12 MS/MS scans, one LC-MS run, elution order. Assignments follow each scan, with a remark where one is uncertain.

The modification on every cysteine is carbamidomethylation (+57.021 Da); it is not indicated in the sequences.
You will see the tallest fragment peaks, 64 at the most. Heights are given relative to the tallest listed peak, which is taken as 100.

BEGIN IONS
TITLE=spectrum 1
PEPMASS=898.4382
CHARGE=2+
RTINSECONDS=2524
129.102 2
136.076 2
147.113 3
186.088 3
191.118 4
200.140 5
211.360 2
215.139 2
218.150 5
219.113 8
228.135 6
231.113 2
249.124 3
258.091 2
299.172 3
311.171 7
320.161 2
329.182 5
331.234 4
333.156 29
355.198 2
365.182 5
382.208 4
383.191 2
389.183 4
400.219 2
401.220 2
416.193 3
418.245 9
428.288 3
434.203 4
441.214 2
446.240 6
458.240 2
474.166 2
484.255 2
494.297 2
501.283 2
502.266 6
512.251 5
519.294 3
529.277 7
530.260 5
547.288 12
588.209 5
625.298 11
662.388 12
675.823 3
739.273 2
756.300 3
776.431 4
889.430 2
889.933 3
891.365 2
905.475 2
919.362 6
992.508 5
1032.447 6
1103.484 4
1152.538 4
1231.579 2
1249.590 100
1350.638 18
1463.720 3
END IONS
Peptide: FANLTPCSENPAYLAK (prob. 0.99)
Monoisotopic mass: 1794.8611 Da | Explained intensity: 80% | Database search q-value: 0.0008 | Cleavage: one end was not made by the enzyme
Fragment matches: 147.11 (y1+) | 218.15 (y2+) | 331.23 (y3+) | 494.30 (y4+) | 662.39 (y6+) | 776.43 (y7+) | 905.48 (y8+) | 992.51 (y9+) | 1152.54 (y10+) | 1249.59 (y11+) | 625.30 (y11++) | 1350.64 (y12+) | 675.82 (y12++) | 1463.72 (y13+) | 219.11 (b2+) | 333.16 (b3+) | 446.24 (b4+) | 547.29 (b5+) | 129.10 (y1-H2O+) | 200.14 (y2-H2O+) | 1231.58 (y11-H2O+) | 529.28 (b5-H2O+) | 530.26 (b5-NH3+) | 191.12 (a2+) | 418.25 (a4+) | 519.29 (a5+) | 889.43 (precursor-H2O++) | 889.93 (precursor-NH3++) | 186.09 (internal AN) | 215.14 (internal LT) | 228.14 (internal NL) | 258.09 (internal PC) | 299.17 (internal ANL) | 311.17 (internal NLT-H2O) | 329.18 (internal NLT) | 400.22 (internal ANLT) | 474.17 (internal PCSE) | 588.21 (internal PCSEN) | 136.08 (imm Y)

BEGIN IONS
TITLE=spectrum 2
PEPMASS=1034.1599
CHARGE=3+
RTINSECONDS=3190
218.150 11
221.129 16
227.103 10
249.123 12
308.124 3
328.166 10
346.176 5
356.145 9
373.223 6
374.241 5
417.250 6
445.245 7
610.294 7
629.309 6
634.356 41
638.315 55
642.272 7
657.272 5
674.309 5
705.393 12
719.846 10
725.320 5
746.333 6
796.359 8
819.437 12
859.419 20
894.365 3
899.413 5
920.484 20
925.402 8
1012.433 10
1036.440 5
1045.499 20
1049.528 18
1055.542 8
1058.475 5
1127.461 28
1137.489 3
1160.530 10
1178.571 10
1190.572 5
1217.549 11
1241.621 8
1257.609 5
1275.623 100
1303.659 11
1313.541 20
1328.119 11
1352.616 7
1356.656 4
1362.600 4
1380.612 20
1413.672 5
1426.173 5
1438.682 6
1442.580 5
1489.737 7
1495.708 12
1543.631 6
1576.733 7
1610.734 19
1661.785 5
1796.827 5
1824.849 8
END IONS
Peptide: FTPVPFKEEDLWN[Deamidated]GYPEETNAPYGVAK as its M+1 isotope (prob. 0.90)
Monoisotopic mass: 3098.4549 Da | Explained intensity: 66%
Fragment matches: 218.15 (y2+) | 374.24 (y4+) | 634.36 (y6+) | 705.39 (y7+) | 819.44 (y8+) | 920.48 (y9+) | 1049.53 (y10+) | 1178.57 (y11+) | 1275.62 (y12+) | 638.32 (y12++) | 1438.68 (y13+) | 719.85 (y13++) | 1495.71 (y14+) | 1610.73 (y15+) | 1796.83 (y16+) | 1328.12 (y23++) | 1426.17 (y25++) | 249.12 (b2+) | 346.18 (b3+) | 445.25 (b4+) | 1190.57 (b10+) | 1303.66 (b11+) | 1489.74 (b12+) | 1661.79 (b14+) | 1824.85 (b15+) | 1257.61 (y12-H2O+) | 629.31 (y12-H2O++) | 328.17 (b3-H2O+) | 221.13 (a2+) | 417.25 (a4+) | 227.10 (internal PE) | 356.15 (internal PEE) | 373.22 (internal PFK) | 642.27 (internal PEETNA) | 746.33 (internal PFKEED)

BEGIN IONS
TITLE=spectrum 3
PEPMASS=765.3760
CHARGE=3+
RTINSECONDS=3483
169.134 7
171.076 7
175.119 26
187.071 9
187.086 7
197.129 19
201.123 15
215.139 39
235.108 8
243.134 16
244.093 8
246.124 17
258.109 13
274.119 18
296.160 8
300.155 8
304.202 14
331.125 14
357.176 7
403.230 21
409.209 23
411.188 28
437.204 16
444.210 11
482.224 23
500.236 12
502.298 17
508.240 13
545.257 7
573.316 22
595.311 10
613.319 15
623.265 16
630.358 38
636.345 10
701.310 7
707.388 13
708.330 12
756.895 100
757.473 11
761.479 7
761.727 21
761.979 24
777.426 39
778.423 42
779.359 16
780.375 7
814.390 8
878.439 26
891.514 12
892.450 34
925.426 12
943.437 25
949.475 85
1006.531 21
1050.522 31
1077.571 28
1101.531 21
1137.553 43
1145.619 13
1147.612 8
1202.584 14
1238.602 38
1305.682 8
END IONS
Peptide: ELADALSNELTSTGN[Deamidated]FQVVER (prob. 0.99)
Monoisotopic mass: 2293.1074 Da | Explained intensity: 52% | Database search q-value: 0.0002
Fragment matches: 175.12 (y1+) | 403.23 (y3+) | 502.30 (y4+) | 630.36 (y5+) | 777.43 (y6+) | 892.45 (y7+) | 949.48 (y8+) | 1050.52 (y9+) | 1137.55 (y10+) | 1238.60 (y11+) | 243.13 (b2+) | 500.24 (b5+) | 613.32 (b6+) | 814.39 (b8+) | 943.44 (b9+) | 296.16 (b3-H2O+) | 411.19 (b4-H2O+) | 482.22 (b5-H2O+) | 595.31 (b6-H2O+) | 925.43 (b9-H2O+) | 215.14 (a2+) | 187.07 (internal AD) | 201.12 (internal LS) | 244.09 (internal NE) | 258.11 (internal ADA) | 300.16 (internal LAD) | 331.13 (internal SNE) | 357.18 (internal NEL) | 444.21 (internal LSNE)

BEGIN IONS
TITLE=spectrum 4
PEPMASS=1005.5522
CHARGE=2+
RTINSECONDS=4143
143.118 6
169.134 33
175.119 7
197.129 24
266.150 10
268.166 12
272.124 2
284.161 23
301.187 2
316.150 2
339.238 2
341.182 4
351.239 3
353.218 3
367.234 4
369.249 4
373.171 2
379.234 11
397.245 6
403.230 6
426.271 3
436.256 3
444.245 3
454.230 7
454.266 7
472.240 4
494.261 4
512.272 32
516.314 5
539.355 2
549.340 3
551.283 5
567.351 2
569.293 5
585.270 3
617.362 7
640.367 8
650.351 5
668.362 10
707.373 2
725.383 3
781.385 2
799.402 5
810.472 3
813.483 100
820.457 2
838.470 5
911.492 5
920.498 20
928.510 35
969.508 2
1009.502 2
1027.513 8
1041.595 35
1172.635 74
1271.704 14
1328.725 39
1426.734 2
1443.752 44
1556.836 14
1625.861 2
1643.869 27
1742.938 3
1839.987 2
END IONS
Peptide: GIPVSLN[Deamidated]GVMLDPVTLVER (prob. 0.99)
Monoisotopic mass: 2009.0867 Da | Explained intensity: 87% | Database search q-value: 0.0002
Fragment matches: 175.12 (y1+) | 403.23 (y3+) | 516.31 (y4+) | 617.36 (y5+) | 813.48 (y7+) | 928.51 (y8+) | 1041.60 (y9+) | 1172.64 (y10+) | 1271.70 (y11+) | 1328.73 (y12+) | 1443.75 (y13+) | 1556.84 (y14+) | 1643.87 (y15+) | 1742.94 (y16+) | 1839.99 (y17+) | 920.50 (y17++) | 268.17 (b3+) | 367.23 (b4+) | 454.27 (b5+) | 567.35 (b6+) | 838.47 (b9+) | 969.51 (b10+) | 911.49 (y8-NH3+) | 1426.73 (y13-NH3+) | 1625.86 (y15-H2O+) | 436.26 (b5-H2O+) | 549.34 (b6-H2O+) | 820.46 (b9-H2O+) | 143.12 (a2+) | 339.24 (a4+) | 426.27 (a5+) | 539.36 (a6+) | 810.47 (a9+) | 169.13 (internal PV-CO) | 197.13 (internal PV) | 266.15 (internal PVS-H2O) | 272.12 (internal N[Deamidated]GV) | 284.16 (internal PVS) | 316.15 (internal SLN[Deamidated]) | 373.17 (internal SLN[Deamidated]G) | 397.25 (internal IPVS) | 512.27 (internal PVSLN[Deamidated]) | 569.29 (internal PVSLN[Deamidated]G)

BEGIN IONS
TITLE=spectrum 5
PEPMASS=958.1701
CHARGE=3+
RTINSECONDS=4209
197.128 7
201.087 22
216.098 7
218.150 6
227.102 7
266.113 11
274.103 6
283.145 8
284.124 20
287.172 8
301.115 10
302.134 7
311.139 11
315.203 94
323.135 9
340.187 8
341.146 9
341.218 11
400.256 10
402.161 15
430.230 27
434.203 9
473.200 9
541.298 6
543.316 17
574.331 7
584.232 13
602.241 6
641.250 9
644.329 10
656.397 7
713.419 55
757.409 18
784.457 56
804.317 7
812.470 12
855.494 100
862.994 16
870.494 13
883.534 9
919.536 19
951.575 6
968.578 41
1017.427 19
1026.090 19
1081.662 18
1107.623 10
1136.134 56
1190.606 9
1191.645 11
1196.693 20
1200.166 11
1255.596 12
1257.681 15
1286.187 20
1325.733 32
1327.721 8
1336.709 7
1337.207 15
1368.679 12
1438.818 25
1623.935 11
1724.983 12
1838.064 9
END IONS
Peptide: EATGN[Deamidated]QGYNVITGKIEDLIAAGIIDPAK (prob. 0.75) or EATGNQ[Deamidated]GYNVITGKIEDLIAAGIIDPAK (prob. 0.25)
Fragment matches, taking the likeliest candidate: 218.15 (y2+) | 315.20 (y3+) | 430.23 (y4+) | 543.32 (y5+) | 656.40 (y6+) | 713.42 (y7+) | 784.46 (y8+) | 855.49 (y9+) | 968.58 (y10+) | 1081.66 (y11+) | 1196.69 (y12+) | 1325.73 (y13+) | 1438.82 (y14+) | 1623.94 (y16+) | 812.47 (y16++) | 1724.98 (y17+) | 862.99 (y17++) | 1838.06 (y18+) | 919.54 (y18++) | 1026.09 (y20++) | 1107.62 (y21++) | 1136.13 (y22++) | 1200.17 (y23++) | 1257.68 (y24++) | 1286.19 (y25++) | 1336.71 (y26++) | 201.09 (b2+) | 302.13 (b3+) | 602.24 (b6+) | 1191.65 (y23-NH3++) | 284.12 (b3-H2O+) | 341.15 (b4-H2O+) | 584.23 (b6-H2O+) | 641.25 (b7-H2O+) | 804.32 (b8-H2O+) | 1017.43 (b10-H2O+) | 274.10 (internal TGN[Deamidated]) | 287.17 (internal TGK) | 301.12 (internal GN[Deamidated]Q) | 400.26 (internal ITGK) | 402.16 (internal TGN[Deamidated]Q) | 434.20 (internal GYNV) | 1337.21 (y26++ isotope)

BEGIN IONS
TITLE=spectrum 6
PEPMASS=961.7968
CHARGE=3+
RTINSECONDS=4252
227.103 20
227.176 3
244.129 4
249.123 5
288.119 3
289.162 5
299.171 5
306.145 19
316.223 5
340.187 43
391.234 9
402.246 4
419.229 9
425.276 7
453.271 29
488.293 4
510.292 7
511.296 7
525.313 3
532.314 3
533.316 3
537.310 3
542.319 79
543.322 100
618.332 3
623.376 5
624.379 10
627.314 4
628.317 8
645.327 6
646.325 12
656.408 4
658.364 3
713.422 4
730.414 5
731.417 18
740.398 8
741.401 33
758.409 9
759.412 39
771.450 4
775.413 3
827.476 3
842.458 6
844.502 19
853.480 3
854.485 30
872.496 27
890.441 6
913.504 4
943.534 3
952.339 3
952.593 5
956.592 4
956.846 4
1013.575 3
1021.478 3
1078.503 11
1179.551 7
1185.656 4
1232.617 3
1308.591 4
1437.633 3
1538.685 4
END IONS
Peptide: ATDLN[Deamidated]QGIVYGVLTEETGMDEMLINR (prob. 0.65) or ATDLNQ[Deamidated]GIVYGVLTEETGMDEMLINR (prob. 0.15)
Fragment matches, taking the likeliest candidate: 289.16 (y2+) | 402.25 (y3+) | 775.41 (y6+) | 890.44 (y7+) | 1021.48 (y8+) | 1078.50 (y9+) | 1179.55 (y10+) | 1308.59 (y11+) | 1437.63 (y12+) | 1538.69 (y13+) | 288.12 (b3+) | 1232.62 (b12+)

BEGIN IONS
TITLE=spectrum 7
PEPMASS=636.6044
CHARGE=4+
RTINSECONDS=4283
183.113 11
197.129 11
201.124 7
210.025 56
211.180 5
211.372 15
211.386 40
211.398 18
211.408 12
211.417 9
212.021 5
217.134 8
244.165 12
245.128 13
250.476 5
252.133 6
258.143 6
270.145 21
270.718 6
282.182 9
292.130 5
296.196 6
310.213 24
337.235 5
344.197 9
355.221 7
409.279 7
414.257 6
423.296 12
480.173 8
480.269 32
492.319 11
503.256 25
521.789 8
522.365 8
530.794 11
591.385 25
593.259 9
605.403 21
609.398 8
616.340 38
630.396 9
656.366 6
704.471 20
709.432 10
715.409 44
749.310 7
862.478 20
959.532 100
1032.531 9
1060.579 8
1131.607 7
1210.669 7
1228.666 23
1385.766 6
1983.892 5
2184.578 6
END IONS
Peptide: VTVPVLLLGGSYDPATPFVLEQAR as its M+1 isotope (prob. 0.90)
Monoisotopic mass: 2541.3843 Da | Explained intensity: 61% | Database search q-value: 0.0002
Fragment matches: 503.26 (y4+) | 252.13 (y4++) | 616.34 (y5+) | 715.41 (y6+) | 862.48 (y7+) | 959.53 (y8+) | 480.27 (y8++) | 1060.58 (y9+) | 530.79 (y9++) | 1131.61 (y10+) | 1228.67 (y11+) | 201.12 (b2+) | 609.40 (b6+) | 521.79 (y9-H2O++) | 1210.67 (y11-H2O+) | 183.11 (b2-H2O+) | 282.18 (b3-H2O+) | 591.39 (b6-H2O+) | 704.47 (b7-H2O+) | 197.13 (internal VP) | 217.13 (internal PF-CO) | 245.13 (internal PF) | 270.15 (internal PAT) | 296.20 (internal VPV) | 310.21 (internal PVL) | 344.20 (internal PFV) | 409.28 (internal VPVL) | 423.30 (internal PVLL)

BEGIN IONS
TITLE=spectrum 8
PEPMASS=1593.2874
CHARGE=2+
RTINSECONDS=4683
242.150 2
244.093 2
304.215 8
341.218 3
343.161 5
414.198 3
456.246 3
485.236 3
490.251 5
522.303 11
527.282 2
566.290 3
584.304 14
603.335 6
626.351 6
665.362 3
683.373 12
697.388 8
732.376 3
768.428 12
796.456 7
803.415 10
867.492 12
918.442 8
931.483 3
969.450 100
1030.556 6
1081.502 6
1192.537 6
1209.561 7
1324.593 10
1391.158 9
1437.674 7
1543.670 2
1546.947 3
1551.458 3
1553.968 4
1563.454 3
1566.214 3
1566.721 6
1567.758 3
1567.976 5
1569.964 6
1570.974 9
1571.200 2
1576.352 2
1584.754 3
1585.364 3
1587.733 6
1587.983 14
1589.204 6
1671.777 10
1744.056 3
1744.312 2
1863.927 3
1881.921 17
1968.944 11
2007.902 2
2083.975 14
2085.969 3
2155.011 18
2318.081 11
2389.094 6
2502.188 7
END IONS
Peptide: VAAVDQVLAYADSPISFIDQYDAELDDLK as its M+1 isotope (prob. 0.99)
Monoisotopic mass: 3183.5500 Da | Explained intensity: 50% | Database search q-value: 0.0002
Fragment matches: 490.25 (y4+) | 603.34 (y5+) | 732.38 (y6+) | 803.42 (y7+) | 918.44 (y8+) | 1081.50 (y9+) | 1209.56 (y10+) | 1324.59 (y11+) | 1437.67 (y12+) | 1584.75 (y13+) | 1671.78 (y14+) | 1881.92 (y16+) | 1968.94 (y17+) | 2083.98 (y18+) | 2155.01 (y19+) | 2318.08 (y20+) | 2389.09 (y21+) | 2502.19 (y22+) | 242.15 (b3+) | 341.22 (b4+) | 456.25 (b5+) | 584.30 (b6+) | 683.37 (b7+) | 796.46 (b8+) | 867.49 (b9+) | 1030.56 (b10+) | 1192.54 (y10-NH3+) | 1566.72 (y13-H2O+) | 566.29 (b6-H2O+) | 665.36 (b7-H2O+) | 244.09 (internal DQ) | 343.16 (internal VDQ) | 414.20 (internal AVDQ)

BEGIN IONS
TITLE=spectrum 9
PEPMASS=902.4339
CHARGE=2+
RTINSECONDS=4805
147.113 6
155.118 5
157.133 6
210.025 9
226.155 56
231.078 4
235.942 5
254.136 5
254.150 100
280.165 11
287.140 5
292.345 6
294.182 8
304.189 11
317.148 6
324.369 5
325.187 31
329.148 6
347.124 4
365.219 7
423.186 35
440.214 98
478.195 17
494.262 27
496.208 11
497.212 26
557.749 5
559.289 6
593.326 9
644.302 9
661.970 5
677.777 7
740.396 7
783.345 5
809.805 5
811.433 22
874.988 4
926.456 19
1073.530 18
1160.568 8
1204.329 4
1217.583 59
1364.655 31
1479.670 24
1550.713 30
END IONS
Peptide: [Delta:H(2)C(2)]-INADFGSFDAFVEAFK (prob. 0.85)
Monoisotopic mass: 1802.8516 Da | Explained intensity: 77% | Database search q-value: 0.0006
Fragment matches: 147.11 (y1+) | 294.18 (y2+) | 365.22 (y3+) | 494.26 (y4+) | 593.33 (y5+) | 740.40 (y6+) | 811.43 (y7+) | 926.46 (y8+) | 1073.53 (y9+) | 1160.57 (y10+) | 1217.58 (y11+) | 1364.66 (y12+) | 1479.67 (y13+) | 1550.71 (y14+) | 254.15 (b2+) | 325.19 (b3+) | 440.21 (b4+) | 644.30 (b6+) | 423.19 (b4-NH3+) | 226.16 (a2+)

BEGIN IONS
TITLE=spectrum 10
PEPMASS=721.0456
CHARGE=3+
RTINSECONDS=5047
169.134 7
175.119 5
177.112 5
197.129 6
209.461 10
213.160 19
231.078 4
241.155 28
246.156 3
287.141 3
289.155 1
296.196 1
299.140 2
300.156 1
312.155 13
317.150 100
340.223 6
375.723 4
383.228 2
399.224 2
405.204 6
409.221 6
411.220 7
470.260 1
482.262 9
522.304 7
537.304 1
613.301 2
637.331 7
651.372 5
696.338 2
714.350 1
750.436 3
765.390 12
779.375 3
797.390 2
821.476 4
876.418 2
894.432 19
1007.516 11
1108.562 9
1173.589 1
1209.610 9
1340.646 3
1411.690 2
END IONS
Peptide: [Delta:H(2)C(2)]-TLVPVDVAMTTLEQDIYAR (prob. 0.80)
Fragment matches: 175.12 (y1+) | 246.16 (y2+) | 409.22 (y3+) | 522.30 (y4+) | 637.33 (y5+) | 765.39 (y6+) | 894.43 (y7+) | 1007.52 (y8+) | 1108.56 (y9+) | 1209.61 (y10+) | 1340.65 (y11+) | 1411.69 (y12+) | 241.16 (b2+) | 340.22 (b3+) | 651.37 (b6+) | 750.44 (b7+) | 821.48 (b8+) | 876.42 (y7-H2O+) | 213.16 (a2+) | 169.13 (internal VP-CO) | 197.13 (internal VP) | 296.20 (internal VPV) | 312.16 (internal PVD) | 482.26 (internal PVDVA) | 613.30 (internal PVDVAM)

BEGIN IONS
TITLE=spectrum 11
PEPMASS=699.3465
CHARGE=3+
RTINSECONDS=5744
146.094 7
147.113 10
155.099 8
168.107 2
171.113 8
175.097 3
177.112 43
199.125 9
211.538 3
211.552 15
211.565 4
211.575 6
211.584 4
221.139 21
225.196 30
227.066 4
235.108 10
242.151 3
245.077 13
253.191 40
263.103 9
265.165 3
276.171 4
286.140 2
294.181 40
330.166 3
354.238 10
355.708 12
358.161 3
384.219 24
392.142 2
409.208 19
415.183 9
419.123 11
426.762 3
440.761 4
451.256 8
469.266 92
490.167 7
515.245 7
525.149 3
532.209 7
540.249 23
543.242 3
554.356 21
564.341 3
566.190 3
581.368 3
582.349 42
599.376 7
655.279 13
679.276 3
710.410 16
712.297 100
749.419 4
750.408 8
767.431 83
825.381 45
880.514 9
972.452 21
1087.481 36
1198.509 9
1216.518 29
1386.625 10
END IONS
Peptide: [Delta:H(2)C(2)]-ILTDIQGIEDFLGDMDFK (prob. 0.90)
Monoisotopic mass: 2095.0184 Da | Explained intensity: 79% | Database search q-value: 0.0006
Fragment matches: 147.11 (y1+) | 294.18 (y2+) | 409.21 (y3+) | 540.25 (y4+) | 655.28 (y5+) | 712.30 (y6+) | 825.38 (y7+) | 972.45 (y8+) | 1087.48 (y9+) | 1216.52 (y10+) | 1386.63 (y12+) | 253.19 (b2+) | 354.24 (b3+) | 469.27 (b4+) | 582.35 (b5+) | 710.41 (b6+) | 767.43 (b7+) | 880.51 (b8+) | 276.17 (y2-H2O+) | 1198.51 (y10-H2O+) | 451.26 (b4-H2O+) | 564.34 (b5-H2O+) | 749.42 (b7-H2O+) | 750.41 (b7-NH3+) | 225.20 (a2+) | 554.36 (a5+) | 171.11 (internal GI) | 227.07 (internal ED-H2O) | 235.11 (internal DF-CO) | 242.15 (internal IQ) | 245.08 (internal ED) | 263.10 (internal DF) | 286.14 (internal LGD) | 330.17 (internal LTD) | 358.16 (internal IED) | 392.14 (internal EDF) | 415.18 (internal GIED) | 419.12 (internal GDMD)

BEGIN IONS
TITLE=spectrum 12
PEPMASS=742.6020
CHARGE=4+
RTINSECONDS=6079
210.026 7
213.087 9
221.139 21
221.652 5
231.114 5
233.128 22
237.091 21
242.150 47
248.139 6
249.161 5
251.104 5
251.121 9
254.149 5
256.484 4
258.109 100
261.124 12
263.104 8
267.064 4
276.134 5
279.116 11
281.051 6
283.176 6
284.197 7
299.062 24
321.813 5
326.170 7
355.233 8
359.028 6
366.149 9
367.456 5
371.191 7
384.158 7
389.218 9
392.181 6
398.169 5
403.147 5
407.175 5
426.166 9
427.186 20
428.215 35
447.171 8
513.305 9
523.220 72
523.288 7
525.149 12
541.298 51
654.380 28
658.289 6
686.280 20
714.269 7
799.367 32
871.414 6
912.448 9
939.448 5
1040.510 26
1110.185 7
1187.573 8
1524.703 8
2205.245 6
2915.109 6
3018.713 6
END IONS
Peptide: DAALGLLSAEDANETAPYFDYIIQFMS as its M+2 isotope (prob. 0.90)
Monoisotopic mass: 2964.3739 Da | Explained intensity: 60% | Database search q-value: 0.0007
Fragment matches: 237.09 (y2+) | 384.16 (y3+) | 258.11 (b3+) | 371.19 (b4+) | 428.22 (b5+) | 541.30 (b6+) | 654.38 (b7+) | 366.15 (y3-H2O+) | 523.29 (b6-H2O+) | 1524.70 (b16-H2O+) | 513.31 (a6+) | 242.15 (internal ALG) | 284.20 (internal LGL) | 355.23 (internal IIQ) | 389.22 (internal IQF) | 392.18 (internal DYI) | 403.15 (internal SAED) | 407.18 (internal QFM) | 426.17 (internal YFD) | 523.22 (internal PYFD) | 686.28 (internal PYFDY) | 799.37 (internal PYFDYI)

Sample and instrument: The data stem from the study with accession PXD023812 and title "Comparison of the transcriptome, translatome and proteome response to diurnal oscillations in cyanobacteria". The biological material was derived from Synechocystis sp. PCC 6803 substr. GT-I. Conditions of this sample: strain: PCC 6803 substrain GT-I; material: cells; medium: BG-11; setting: turbidostat photobioreactor, artificial day-night light regime, 7% CO2. Enzyme: trypsin. The mass spectrometer used was Q Exactive HF, with HCD as the fragmentation method.